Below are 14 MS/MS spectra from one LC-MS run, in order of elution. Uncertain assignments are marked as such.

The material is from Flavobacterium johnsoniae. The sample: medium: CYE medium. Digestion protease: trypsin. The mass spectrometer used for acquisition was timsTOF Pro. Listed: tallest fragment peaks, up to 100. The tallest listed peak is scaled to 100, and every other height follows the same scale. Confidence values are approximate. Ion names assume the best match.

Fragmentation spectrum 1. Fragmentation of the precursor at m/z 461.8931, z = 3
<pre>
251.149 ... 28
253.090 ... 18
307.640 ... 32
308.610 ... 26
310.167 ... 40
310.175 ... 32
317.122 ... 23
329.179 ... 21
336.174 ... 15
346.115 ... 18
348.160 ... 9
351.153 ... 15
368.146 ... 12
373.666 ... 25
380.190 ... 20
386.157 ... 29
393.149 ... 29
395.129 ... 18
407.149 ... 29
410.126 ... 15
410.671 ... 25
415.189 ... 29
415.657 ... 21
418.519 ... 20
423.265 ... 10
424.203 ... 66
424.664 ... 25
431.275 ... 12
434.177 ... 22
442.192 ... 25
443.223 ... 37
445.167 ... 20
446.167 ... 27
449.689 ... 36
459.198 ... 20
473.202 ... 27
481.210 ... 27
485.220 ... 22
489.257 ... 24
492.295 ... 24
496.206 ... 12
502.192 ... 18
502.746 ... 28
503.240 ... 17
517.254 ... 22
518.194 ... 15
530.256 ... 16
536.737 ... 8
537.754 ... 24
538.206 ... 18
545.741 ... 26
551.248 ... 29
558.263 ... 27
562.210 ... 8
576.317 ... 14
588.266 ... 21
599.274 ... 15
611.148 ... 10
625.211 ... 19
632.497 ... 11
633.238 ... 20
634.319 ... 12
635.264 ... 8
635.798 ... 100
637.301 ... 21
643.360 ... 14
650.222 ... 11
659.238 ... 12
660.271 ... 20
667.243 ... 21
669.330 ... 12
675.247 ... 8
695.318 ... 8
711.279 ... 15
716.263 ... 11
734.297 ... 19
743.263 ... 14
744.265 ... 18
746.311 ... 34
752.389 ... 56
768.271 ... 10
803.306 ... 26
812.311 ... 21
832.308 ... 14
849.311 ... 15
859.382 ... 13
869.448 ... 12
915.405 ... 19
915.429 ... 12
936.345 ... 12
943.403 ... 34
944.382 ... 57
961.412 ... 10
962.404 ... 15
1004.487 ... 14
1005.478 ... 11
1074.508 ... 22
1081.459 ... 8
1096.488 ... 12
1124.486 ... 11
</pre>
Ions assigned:
310.175 → y2+ +YK
423.265 → y3+ +L
752.389 → y6+ +NTN
1004.487 → y8+ +HD
502.746 → y8++
635.798 → y10++ +HE
424.203 → y10+++
251.149 → b2+ +IH
380.190 → b3+ +E
517.254 → b4+ +H
746.311 → b6+ +DN
373.666 → b6++
961.412 → b8+ +TN
481.210 → b8++
1074.508 → b9+ +L
537.754 → b9++
558.263 → y9-H2O++
307.640 → b5-H2O++
415.189 → b7-H2O++
943.403 → b8-H2O+
944.382 → b8-NH3+
489.257 → a4+
445.167 → DNTN internal
Top candidate: IHEHDNTNLYK (99%)
Theoretical neutral mass: 1382.6579 Da | Taxon: Flavobacterium johnsoniae | Order not shown by the fragments: T7-N8, Y10-K11

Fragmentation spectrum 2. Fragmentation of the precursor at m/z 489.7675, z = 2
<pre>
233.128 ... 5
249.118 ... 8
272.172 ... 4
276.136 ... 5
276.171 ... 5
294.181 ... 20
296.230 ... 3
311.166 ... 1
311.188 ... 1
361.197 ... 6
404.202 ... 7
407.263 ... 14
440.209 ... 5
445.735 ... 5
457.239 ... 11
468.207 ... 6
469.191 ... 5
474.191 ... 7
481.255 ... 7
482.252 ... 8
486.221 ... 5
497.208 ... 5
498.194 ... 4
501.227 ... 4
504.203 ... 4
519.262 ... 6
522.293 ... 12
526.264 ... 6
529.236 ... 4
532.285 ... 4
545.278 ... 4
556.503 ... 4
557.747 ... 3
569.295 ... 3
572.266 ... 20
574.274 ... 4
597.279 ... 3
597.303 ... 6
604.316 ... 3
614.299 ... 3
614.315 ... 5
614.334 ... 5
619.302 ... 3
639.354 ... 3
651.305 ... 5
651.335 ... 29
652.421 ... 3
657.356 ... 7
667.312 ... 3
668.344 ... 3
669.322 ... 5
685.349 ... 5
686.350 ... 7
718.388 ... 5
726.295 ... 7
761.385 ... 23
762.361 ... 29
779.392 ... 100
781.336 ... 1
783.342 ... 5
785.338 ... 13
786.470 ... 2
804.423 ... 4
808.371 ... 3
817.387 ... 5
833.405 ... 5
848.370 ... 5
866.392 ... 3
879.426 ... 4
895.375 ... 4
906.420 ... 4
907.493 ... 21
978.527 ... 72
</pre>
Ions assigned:
294.181 → y2+ +FK
407.263 → y3+ +I
522.293 → y4+ +D
651.335 → y5+ +E
779.392 → y6+ +Q
907.493 → y7+ +K
457.239 → b4+
572.266 → b5+ +D
685.349 → b6+ +I
276.171 → y2-H2O+
761.385 → y6-H2O+
762.361 → y6-NH3+
445.735 → y7-NH3++
311.166 → b3-NH3+
440.209 → b4-NH3+
657.356 → a6+
481.255 → parent-NH3++
978.527 → parent+
486.221 → QEDI internal
501.227 → KQED internal
Top candidate: AKQEDIFK (99%)
Theoretical neutral mass: 977.5182 Da | Taxon: Flavobacterium johnsoniae | Order not shown by the fragments: F7-K8

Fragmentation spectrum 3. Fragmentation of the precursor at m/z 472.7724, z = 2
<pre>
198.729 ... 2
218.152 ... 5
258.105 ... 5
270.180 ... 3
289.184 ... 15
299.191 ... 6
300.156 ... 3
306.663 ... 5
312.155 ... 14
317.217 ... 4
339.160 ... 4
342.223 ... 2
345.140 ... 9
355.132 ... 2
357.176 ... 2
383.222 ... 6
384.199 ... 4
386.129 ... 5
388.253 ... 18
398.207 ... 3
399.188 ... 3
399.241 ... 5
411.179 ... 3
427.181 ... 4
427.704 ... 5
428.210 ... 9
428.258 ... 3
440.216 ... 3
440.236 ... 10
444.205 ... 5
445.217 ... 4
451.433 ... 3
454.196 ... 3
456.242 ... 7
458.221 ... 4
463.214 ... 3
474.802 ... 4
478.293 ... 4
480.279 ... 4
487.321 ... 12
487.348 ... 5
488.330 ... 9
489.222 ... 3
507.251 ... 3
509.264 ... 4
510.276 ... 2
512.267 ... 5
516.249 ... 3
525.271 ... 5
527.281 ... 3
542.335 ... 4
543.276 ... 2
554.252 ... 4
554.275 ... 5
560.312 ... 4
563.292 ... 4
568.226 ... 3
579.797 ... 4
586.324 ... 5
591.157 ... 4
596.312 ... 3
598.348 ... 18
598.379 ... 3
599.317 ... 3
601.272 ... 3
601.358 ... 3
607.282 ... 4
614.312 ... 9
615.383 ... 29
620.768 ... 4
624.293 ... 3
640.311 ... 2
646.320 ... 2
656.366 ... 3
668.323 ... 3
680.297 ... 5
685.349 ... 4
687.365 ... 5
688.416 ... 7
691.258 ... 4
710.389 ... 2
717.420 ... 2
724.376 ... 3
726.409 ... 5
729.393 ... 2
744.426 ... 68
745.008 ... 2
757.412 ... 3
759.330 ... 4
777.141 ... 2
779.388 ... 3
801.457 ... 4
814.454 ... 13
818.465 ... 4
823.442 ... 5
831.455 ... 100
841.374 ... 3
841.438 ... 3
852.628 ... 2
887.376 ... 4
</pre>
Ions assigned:
218.152 → y2+ +AK
289.184 → y3+ +A
388.253 → y4+ +V
487.321 → y5+ +V
615.383 → y6+ +Q
744.426 → y7+ +E
831.455 → y8+ +S
458.221 → b4+
656.366 → b6+ +VV
598.348 → y6-NH3+
726.409 → y7-H2O+
312.155 → b3-H2O+
440.216 → b4-H2O+
258.105 → EQ internal
270.180 → VVA internal
345.140 → SEQ internal
357.176 → EQV internal
444.205 → SEQV internal
456.242 → EQVV internal
Top candidate: LSEQVVAAK (99%)
Theoretical neutral mass: 943.5338 Da | Taxon: Flavobacterium johnsoniae | Order not shown by the fragments: A8-K9

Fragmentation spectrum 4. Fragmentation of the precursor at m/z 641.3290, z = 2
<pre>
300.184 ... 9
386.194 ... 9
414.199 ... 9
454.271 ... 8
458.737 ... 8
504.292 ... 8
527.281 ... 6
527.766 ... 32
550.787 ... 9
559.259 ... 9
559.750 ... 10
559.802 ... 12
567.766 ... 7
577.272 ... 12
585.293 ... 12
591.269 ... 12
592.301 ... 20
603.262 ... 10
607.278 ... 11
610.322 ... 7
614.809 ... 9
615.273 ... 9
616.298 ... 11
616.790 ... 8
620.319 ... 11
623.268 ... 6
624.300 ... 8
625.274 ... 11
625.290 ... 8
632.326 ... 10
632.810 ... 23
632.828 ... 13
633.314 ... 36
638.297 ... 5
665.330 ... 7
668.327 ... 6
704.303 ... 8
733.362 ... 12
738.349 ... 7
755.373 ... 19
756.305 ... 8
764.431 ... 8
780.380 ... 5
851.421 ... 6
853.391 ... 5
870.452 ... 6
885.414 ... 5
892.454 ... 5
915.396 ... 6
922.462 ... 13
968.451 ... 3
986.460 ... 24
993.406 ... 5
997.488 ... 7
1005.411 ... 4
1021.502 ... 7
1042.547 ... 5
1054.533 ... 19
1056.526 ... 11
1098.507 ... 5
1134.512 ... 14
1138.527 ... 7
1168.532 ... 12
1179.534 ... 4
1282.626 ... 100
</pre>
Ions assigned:
755.373 → y6+
997.488 → y8+ +EI
1054.533 → y9+ +G
527.766 → y9++
414.199 → b4+
527.281 → b5+ +I
892.454 → b8+ +DHI
1021.502 → b9+ +E
738.349 → y6-NH3+
851.421 → y7-NH3+
624.300 → b6-H2O+
625.290 → b6-NH3+
559.259 → b10-H2O++
632.326 → parent-H2O++
632.810 → parent-NH3++
632.828 → parent-H2O++ iso1
633.314 → parent-NH3++ iso1
Top candidate: LNGEIDHIENK (99%)
Theoretical neutral mass: 1280.6361 Da | Taxon: Flavobacterium johnsoniae | Order not shown by the fragments: L1-N2, D6-I8, N10-K11

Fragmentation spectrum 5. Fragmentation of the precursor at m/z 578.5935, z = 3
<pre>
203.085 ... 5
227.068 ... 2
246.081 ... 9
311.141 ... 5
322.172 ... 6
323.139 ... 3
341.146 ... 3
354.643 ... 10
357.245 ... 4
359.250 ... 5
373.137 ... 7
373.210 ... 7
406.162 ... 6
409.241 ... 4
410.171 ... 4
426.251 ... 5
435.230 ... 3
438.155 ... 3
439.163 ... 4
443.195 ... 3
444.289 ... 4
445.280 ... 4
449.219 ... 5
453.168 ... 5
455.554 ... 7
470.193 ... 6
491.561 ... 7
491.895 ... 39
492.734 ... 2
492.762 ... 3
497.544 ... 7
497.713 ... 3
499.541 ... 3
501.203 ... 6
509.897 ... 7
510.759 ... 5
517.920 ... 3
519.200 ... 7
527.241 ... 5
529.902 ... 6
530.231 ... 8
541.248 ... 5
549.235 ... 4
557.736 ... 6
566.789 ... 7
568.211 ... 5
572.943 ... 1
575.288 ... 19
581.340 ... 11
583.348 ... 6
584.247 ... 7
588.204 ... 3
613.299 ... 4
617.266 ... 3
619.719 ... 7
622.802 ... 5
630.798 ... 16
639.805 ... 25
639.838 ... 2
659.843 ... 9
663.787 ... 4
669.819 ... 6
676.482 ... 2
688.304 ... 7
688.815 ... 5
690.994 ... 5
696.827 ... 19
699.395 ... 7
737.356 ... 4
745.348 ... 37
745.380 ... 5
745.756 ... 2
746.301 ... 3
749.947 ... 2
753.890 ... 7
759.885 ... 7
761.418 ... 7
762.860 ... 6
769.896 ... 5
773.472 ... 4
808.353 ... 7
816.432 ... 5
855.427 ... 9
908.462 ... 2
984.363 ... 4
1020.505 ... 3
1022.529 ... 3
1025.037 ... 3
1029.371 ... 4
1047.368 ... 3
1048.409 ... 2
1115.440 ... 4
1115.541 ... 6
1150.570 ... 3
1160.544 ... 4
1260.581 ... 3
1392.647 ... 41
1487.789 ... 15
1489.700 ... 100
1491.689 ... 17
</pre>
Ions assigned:
357.245 → y3+ +PLK
444.289 → y4+ +S
581.340 → y5+ +H
1020.505 → y8+ +FEY
510.759 → y8++
575.288 → y9++ +E
639.805 → y10++ +E
1392.647 → y11+ +N
696.827 → y11++
1489.700 → y12+ +P
745.348 → y12++
855.427 → y7-H2O+
1260.581 → y10-H2O+
630.798 → y10-H2O++
688.304 → y11-NH3++
227.068 → b2-H2O+
438.155 → b4-H2O+
341.146 → PNE internal
373.137 → NEE internal
406.162 → EEF internal
470.193 → PNEE internal
746.301 → PNEEFE internal
Top candidate: EDPNEEFEYHSPLK (99%)
Theoretical neutral mass: 1732.7580 Da | Order not shown by the fragments: E1-D2, F7-Y9, P12-K14

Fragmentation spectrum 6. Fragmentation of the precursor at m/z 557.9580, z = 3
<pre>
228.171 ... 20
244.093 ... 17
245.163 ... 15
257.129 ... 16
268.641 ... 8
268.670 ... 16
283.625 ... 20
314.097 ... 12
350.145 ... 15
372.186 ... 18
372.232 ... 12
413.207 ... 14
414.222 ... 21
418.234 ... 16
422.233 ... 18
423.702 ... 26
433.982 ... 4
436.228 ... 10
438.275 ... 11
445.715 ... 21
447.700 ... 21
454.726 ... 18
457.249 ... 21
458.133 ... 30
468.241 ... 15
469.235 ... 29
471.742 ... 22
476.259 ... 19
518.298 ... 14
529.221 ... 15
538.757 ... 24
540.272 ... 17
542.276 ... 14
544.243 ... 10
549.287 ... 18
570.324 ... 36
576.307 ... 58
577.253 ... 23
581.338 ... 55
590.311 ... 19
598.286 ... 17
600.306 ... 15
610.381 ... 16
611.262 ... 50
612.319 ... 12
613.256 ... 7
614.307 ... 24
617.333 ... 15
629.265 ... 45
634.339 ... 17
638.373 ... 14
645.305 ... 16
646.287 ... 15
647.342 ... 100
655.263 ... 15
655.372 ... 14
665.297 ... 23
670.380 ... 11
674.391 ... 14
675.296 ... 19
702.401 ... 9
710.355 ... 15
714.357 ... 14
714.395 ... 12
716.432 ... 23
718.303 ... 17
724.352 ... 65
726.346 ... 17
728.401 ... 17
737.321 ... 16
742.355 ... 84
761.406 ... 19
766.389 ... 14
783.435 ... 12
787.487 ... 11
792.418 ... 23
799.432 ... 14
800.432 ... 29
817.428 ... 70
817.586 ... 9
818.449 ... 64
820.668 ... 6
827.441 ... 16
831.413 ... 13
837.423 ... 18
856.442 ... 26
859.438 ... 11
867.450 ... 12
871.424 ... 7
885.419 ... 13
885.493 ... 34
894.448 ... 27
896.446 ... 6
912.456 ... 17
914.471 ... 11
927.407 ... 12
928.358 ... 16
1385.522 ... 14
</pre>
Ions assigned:
418.234 → y4+
576.307 → y6+ +TG
647.342 → y7+ +A
817.428 → y9+ +GL
244.093 → b2+ +EN
372.186 → b3+ +K
469.235 → b4+ +P
629.265 → b5+ +C(+57.02)
742.355 → b6+ +I
912.456 → b8+ +LG
457.249 → y5-H2O+
799.432 → y9-H2O+
611.262 → b5-H2O+
724.352 → b6-H2O+
837.423 → b7-H2O+
894.448 → b8-H2O+
540.272 → b10-NH3++
590.311 → b11-H2O++
714.357 → a6+
Top candidate: ENKPC(+57.02)ILGLATGSSPK (90%)
Theoretical neutral mass: 1670.8662 Da | Taxon: Flavobacterium johnsoniae | Order not shown by the fragments: E1-N2, T11-G12, S13-K16

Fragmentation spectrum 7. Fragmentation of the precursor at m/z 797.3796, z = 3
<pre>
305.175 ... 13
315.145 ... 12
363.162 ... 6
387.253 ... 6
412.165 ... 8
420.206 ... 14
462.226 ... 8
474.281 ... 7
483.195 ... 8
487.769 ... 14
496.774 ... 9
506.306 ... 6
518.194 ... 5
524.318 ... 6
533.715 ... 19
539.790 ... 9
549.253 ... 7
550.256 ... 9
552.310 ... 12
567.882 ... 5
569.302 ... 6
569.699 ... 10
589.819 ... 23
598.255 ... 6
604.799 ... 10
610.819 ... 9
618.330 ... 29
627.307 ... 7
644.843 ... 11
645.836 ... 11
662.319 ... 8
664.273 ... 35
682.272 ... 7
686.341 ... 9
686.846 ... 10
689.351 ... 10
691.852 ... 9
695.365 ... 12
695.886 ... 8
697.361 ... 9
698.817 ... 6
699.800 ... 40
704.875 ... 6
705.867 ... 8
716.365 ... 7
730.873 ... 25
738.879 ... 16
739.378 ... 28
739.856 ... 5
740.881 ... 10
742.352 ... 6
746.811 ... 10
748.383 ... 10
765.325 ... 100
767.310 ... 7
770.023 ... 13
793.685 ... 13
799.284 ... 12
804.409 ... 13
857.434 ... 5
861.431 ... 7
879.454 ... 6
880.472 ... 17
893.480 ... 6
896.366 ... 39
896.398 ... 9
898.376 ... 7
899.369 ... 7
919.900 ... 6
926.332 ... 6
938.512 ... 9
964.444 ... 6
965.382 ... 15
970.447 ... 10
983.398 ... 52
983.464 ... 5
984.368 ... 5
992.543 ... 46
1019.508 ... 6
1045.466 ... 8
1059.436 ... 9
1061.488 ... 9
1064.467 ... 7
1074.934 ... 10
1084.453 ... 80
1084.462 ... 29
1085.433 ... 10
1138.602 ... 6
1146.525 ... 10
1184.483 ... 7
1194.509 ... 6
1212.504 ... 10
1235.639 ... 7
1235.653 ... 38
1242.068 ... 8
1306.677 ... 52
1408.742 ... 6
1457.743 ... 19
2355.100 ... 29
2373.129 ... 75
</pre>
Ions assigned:
420.206 → y4+
549.253 → y5+ +E
664.273 → y6+ +D
765.325 → y7+ +T
896.366 → y8+ +M
983.398 → y9+ +S
1084.453 → y10+ +T
1212.504 → y12+ +GA
699.800 → y13++ +W
919.900 → y17++
552.310 → b5+
879.454 → b8+ +PET
992.543 → b9+ +L
496.774 → b9++
589.819 → b10++ +W
1235.639 → b11+ +G
618.330 → b11++
1306.677 → b12+ +A
965.382 → y9-H2O+
483.195 → y9-H2O++
533.715 → y10-H2O++
1194.509 → y12-H2O+
861.431 → b8-H2O+
487.769 → b9-H2O++
644.843 → b12-H2O++
695.365 → b13-H2O++
738.879 → b14-H2O++
804.409 → b15-H2O++
524.318 → a5+
315.145 → WGA internal
739.378 → b14-H2O++ iso1
Top candidate: VTITHPETLWGATSMTDEDASK (99%)
Theoretical neutral mass: 2389.1108 Da | Order not shown by the fragments: V1-H5, P6-T8, D19-K22

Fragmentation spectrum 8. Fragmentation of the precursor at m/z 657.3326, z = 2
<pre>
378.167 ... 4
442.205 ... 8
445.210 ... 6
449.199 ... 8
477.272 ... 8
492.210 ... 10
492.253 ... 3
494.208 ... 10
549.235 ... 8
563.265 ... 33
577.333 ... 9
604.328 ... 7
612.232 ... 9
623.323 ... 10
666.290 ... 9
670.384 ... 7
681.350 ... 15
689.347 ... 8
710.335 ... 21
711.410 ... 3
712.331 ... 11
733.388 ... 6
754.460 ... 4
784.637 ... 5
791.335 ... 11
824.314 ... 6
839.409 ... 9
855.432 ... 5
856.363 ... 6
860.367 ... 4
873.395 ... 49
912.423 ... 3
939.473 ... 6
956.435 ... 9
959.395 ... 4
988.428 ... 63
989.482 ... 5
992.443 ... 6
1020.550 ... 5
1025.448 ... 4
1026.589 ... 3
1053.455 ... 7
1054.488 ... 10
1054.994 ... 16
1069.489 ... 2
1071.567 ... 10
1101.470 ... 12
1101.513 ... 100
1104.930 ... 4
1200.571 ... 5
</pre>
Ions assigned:
563.265 → y5+
710.335 → y6+ +F
873.395 → y7+ +Y
988.428 → y8+ +D
1101.513 → y9+ +L
1200.571 → y10+ +V
604.328 → b5+
856.363 → y7-NH3+
733.388 → b6-H2O+
Top candidate: LVLDYFGEETK (99%)
Theoretical neutral mass: 1312.6551 Da | Taxon: Flavobacterium johnsoniae | Order not shown by the fragments: G7-K11

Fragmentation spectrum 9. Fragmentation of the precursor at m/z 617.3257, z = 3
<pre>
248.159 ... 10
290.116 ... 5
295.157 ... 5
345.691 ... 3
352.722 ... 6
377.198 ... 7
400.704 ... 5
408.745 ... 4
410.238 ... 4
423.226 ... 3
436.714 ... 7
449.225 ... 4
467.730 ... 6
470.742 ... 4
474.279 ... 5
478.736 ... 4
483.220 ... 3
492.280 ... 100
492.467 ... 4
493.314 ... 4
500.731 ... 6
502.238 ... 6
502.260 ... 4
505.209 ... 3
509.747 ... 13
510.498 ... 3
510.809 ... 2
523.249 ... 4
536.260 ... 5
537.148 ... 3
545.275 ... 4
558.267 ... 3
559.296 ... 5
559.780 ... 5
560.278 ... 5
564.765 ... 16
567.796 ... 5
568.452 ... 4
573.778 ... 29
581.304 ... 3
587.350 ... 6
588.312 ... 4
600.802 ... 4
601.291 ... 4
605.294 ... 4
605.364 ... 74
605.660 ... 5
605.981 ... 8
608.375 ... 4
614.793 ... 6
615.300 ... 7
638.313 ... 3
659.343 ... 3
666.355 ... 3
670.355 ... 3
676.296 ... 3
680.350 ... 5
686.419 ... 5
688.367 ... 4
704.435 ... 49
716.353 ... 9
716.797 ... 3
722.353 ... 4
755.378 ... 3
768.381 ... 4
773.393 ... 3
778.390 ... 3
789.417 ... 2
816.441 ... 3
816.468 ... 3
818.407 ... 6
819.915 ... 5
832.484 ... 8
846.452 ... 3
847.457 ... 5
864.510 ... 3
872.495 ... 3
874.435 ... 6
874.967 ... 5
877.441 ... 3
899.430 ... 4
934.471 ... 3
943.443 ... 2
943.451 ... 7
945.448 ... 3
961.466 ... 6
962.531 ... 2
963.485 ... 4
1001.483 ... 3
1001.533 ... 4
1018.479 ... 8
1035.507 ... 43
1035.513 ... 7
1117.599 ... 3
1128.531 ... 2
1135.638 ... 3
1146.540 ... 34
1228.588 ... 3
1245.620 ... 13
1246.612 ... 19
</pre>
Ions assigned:
377.198 → y3+ +TEK
1117.599 → y10+
559.296 → y10++
1245.620 → y11+ +Q
680.350 → y12++ +N
961.466 → b8+
588.312 → b5-NH3+
716.353 → b6-NH3+
943.451 → b8-H2O+
1128.531 → b10-NH3+
Top candidate: YTLINQNNPSLSKTEK (90%)
Theoretical neutral mass: 1848.9581 Da | Taxon: Flavobacterium johnsoniae | Order not shown by the fragments: Y1-I4, P9-K13, T14-K16

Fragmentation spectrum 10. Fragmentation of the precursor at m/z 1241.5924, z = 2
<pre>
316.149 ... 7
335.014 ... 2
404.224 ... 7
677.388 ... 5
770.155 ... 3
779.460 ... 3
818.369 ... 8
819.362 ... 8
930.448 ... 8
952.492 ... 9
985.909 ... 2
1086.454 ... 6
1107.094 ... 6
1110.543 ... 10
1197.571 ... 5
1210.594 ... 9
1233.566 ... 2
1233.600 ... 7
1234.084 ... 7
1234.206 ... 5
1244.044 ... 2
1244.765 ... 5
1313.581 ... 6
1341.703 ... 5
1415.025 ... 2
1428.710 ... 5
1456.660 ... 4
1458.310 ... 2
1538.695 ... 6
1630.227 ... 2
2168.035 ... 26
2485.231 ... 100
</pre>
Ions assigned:
404.224 → y4+
952.492 → y9+
1110.543 → y11+ +GT
2168.035 → y20+
930.448 → b7+
Top candidate: WQPYNQLVNNDGTNFVSTAASR (60%)

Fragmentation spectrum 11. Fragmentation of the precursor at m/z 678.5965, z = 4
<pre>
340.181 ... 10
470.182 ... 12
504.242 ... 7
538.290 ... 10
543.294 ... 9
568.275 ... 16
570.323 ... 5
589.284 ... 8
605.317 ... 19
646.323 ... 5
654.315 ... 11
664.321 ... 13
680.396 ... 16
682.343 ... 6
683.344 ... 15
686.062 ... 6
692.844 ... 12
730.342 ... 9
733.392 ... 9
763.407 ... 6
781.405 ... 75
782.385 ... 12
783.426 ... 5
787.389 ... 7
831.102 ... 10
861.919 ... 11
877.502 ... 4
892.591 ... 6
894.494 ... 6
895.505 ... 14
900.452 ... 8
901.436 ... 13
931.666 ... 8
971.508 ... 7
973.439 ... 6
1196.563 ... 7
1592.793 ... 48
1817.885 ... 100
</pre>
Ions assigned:
1196.563 → y9+
1817.885 → y16+
682.343 → b6+
781.405 → b7+ +V
894.494 → b8+ +I
654.315 → y11-NH3++
787.389 → y14-H2O++
900.452 → y16-H2O++
664.321 → b6-H2O+
763.407 → b7-H2O+
Top candidate: (-17.03)-QKLVDDVIPEPLGGAHYDRETTFK (60%)

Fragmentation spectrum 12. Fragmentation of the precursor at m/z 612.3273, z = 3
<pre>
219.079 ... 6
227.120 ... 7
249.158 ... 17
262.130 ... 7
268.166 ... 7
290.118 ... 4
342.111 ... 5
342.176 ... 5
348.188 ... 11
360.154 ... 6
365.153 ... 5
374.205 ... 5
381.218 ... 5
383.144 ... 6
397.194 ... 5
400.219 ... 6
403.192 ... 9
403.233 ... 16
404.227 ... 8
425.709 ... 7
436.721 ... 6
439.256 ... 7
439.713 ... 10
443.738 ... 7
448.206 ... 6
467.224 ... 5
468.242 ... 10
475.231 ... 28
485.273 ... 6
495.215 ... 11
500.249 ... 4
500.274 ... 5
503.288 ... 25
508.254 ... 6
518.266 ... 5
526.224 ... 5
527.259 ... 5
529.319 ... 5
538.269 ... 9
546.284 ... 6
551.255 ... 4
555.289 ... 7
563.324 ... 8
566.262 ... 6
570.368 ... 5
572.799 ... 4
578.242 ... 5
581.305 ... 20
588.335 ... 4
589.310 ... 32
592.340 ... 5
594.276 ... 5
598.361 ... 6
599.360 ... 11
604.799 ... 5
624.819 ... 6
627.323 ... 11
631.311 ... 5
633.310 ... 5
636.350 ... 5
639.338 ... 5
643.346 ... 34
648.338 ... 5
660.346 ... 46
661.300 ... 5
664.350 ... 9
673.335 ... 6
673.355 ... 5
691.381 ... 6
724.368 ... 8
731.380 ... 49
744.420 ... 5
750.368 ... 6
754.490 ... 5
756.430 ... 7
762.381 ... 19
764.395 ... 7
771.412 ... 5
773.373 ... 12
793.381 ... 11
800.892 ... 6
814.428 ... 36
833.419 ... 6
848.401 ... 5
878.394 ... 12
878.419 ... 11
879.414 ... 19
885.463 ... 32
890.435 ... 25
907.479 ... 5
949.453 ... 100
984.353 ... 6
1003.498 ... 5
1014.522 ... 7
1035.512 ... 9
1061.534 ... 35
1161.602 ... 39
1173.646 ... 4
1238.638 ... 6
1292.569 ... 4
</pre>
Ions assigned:
503.288 → y5+
762.381 → y7+ +MQ
890.435 → y8+ +Q
485.273 → b5+
598.361 → b6+ +I
436.721 → y8-H2O++
724.368 → y13-NH3++
468.242 → b5-NH3+
Top candidate: VALSNIYALQMQGAEVK (90%)
Theoretical neutral mass: 1833.9659 Da | Taxon: Flavobacterium johnsoniae | Order not shown by the fragments: V1-N5, Y7-L9, M11-Q12, G13-K17
Probably mixed in: YLAM(+15.99)AAWLDR (2+), giving y3+ 403.233, b5+ 566.262, y4+ 589.310, y5+ 660.346, y6+ 731.380, y7+ 878.419, y8+ 949.453

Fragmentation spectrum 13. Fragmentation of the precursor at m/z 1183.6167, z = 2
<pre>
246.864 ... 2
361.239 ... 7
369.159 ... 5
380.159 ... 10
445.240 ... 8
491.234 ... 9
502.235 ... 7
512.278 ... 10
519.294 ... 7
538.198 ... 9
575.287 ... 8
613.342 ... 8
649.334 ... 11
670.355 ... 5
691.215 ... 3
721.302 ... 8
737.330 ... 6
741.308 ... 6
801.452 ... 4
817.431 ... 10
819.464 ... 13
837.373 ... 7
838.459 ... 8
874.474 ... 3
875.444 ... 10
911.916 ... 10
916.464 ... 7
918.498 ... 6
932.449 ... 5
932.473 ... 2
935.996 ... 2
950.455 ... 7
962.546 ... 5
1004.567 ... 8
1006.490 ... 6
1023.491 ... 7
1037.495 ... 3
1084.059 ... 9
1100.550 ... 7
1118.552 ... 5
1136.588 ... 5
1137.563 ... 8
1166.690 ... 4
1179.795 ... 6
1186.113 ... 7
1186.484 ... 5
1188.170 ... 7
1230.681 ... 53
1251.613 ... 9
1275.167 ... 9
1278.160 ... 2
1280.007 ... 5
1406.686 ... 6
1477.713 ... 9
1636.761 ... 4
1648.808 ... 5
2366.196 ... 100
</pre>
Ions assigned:
361.239 → y3+ +TLK
819.464 → y7+
1230.681 → y12+
445.240 → b4+
649.334 → b6+ +GF
950.455 → b9+ +DSV
1037.495 → b10+ +S
1136.588 → b11+ +V
801.452 → y7-H2O+
932.449 → b9-H2O+
1118.552 → b11-H2O+
Top candidate: ISMLGFDSVSVPATAAPM(+15.99)TITLK (90%)
Theoretical neutral mass: 2365.2273 Da | Taxon: Flavobacterium johnsoniae | Order not shown by the fragments: I1-L4, G5-F6, D7-V9, P12-A16, P17-I20, T21-K23

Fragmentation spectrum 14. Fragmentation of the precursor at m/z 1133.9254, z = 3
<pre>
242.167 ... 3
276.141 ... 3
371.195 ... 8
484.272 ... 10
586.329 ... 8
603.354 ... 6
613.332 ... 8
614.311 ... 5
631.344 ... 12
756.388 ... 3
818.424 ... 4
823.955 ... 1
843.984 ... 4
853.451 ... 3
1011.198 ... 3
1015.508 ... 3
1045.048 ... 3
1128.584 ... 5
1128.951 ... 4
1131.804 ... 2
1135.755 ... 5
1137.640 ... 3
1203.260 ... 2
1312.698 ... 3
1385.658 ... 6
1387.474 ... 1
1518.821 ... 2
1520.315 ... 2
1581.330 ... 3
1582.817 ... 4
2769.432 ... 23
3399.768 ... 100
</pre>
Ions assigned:
1015.508 → y8+
1312.698 → y11+ +LIA
1045.048 → y19++
2769.432 → y25+
371.195 → b3+ +QIE
484.272 → b4+ +L
631.344 → b5+ +F
613.332 → b5-H2O+
614.311 → b5-NH3+
603.354 → a5+
3399.768 → parent+
Top candidate: QIELFPEVIQNAAQNHSPALIANYTYDLVK (60%)